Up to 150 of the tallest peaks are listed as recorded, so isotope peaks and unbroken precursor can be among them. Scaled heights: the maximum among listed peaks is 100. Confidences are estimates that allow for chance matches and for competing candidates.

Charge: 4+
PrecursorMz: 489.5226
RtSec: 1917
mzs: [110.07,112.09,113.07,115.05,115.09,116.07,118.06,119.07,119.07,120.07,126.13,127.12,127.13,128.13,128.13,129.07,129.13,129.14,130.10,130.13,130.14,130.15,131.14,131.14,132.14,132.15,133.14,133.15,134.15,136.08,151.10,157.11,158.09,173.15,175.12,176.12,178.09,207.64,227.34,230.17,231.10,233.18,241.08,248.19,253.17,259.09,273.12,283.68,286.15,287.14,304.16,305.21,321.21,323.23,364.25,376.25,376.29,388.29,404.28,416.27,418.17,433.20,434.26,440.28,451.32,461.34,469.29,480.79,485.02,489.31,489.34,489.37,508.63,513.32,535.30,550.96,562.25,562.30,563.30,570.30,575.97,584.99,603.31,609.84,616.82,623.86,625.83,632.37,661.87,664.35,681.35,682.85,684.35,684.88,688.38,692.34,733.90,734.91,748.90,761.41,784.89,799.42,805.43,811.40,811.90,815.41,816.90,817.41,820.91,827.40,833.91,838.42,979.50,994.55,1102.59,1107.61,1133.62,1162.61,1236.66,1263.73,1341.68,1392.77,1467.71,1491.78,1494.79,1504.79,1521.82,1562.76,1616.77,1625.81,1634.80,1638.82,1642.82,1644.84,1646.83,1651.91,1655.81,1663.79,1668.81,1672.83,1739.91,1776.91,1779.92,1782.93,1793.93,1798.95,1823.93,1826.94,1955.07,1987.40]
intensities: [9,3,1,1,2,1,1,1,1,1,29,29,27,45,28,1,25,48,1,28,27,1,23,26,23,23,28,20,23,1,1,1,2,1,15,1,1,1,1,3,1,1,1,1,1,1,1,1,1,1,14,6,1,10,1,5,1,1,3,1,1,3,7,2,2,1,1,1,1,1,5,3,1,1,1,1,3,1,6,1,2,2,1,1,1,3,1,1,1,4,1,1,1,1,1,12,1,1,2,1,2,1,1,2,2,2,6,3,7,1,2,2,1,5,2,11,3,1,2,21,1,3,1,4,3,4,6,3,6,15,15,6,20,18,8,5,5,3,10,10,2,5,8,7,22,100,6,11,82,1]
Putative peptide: (tmtpro)-EEELRK(tmtpro)EEER
Est. probability: 0.99
Calculated mass: 1954.0617 Da; Bonds covered: 9 of 9; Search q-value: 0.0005; From protein: Drebrin (Dbn1, Q07266); Protein positions: 187-196; Neutral mass: 1954.061 Da; Stretches of unproven order: none
Annotated peaks:
ion	m/z
Imm-R-NH3	112.09
tag reporter	126.13
tag reporter	127.12
tag reporter	127.13
tag reporter	128.13
tag reporter	128.13
tag reporter	129.13
tag reporter	129.14
tag reporter	130.13
tag reporter	130.14
tag reporter	130.15
tag reporter	131.14
tag reporter	131.14
tag reporter	132.14
tag reporter	132.15
tag reporter	133.14
tag reporter	133.15
tag reporter	134.15
y1-H2O	157.11
y1-NH3	158.09
y1	175.12
y1 iso1	176.12
y2-H2O	286.15
y2-NH3	287.14
y2	304.16
tag ion	305.21
y3	433.20
b1	434.26
prec-H2O++++	485.02
a2	535.30
y4	562.25
b2	563.30
y7-NH3++	623.86
y7++	632.37
a3	664.35
y8-NH3++	688.38
b3	692.34
y9++	761.41
b4	805.43
y5	994.55
y6-NH3	1133.62
y7	1263.73
y8	1392.77
y9-NH3	1504.79
y9	1521.82
b8	1651.91
prec	1955.07

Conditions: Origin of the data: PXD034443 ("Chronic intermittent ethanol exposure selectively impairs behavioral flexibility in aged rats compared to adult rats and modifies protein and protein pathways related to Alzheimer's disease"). The sample was taken from Rattus norvegicus. The sample: material: hippocampus; time: young adult (8 weeks old at start); tmt mix: ethanol gavage and water gavage rats; fraction: 9. Proteins were proteolysed with trypsin. Spectrometer: Q Exactive HF.